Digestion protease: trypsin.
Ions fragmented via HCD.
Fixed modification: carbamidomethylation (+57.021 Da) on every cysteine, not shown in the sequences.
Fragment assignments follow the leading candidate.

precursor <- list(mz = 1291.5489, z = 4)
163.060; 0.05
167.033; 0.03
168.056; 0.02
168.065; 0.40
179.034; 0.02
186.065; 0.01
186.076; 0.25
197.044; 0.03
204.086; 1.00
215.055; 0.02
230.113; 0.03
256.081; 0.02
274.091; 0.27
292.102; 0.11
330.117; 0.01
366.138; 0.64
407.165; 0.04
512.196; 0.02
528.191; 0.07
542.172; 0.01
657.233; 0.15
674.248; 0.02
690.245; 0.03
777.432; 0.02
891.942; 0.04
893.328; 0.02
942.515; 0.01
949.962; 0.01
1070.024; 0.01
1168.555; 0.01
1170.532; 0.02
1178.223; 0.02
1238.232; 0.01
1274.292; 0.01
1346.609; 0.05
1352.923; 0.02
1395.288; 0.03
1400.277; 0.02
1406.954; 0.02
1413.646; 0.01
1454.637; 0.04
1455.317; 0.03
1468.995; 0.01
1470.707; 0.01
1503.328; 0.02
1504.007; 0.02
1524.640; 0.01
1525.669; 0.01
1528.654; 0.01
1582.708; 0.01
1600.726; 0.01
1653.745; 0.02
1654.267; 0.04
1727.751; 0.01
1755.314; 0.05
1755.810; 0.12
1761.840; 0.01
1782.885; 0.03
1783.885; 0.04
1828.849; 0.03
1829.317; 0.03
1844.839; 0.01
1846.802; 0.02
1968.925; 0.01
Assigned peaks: none
First choice: no peptide assigned